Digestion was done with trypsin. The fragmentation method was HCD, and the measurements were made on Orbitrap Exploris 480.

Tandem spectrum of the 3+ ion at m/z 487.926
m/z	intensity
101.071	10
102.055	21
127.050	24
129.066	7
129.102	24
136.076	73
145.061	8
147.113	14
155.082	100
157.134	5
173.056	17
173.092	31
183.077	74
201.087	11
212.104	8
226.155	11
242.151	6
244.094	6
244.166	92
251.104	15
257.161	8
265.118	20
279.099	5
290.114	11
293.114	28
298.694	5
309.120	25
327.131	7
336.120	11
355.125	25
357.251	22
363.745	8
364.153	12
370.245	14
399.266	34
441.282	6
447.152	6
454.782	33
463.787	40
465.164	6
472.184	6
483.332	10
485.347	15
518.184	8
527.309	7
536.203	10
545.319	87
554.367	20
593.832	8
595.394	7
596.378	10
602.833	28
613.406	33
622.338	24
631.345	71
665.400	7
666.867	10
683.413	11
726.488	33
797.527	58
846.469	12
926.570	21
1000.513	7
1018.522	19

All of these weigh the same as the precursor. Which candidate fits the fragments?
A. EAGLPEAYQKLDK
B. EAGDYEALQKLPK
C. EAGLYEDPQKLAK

EAGDYEALQKLPK, listed as B. How many b and y ions does each candidate match? 5 for A, 17 for B and 5 for C.

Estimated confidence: 0.99
Fragment annotation:
- 101.071: Imm-Q
- 102.055: a1
- 129.066: int AG
- 129.102: y1-H2O
- 136.076: Imm-Y
- 145.061: int GD-CO
- 147.113: y1
- 173.056: int GD
- 173.092: a2
- 183.077: b2-H2O
- 201.087: b2
- 226.155: y2-H2O
- 242.151: int LQ
- 244.094: int AGD
- 244.166: y2
- 251.104: int DY-CO
- 257.161: int QK
- 265.118: int YE-CO
- 279.099: int DY
- 293.114: int YE
- 298.694: y5-NH3²⁺
- 336.120: int GDY
- 355.125: b4-H2O
- 357.251: y3
- 363.745: y6²⁺
- 364.153: int YEA
- 370.245: int LQK
- 399.266: y7²⁺
- 441.282: int ALQK
- 454.782: y8-H2O²⁺
- 463.787: y8²⁺
- 465.164: int GDYE
- 483.332: int LQKL
- 485.347: y4
- 518.184: b5-H2O
- 536.203: b5
- 545.319: y9²⁺
- 593.832: y10-H2O²⁺
- 596.378: y5-NH3
- 602.833: y10²⁺
- 613.406: y5
- 622.338: y11-H2O²⁺
- 631.345: y11²⁺
- 666.867: y12²⁺
- 726.488: y6
- 797.527: y7
- 926.570: y8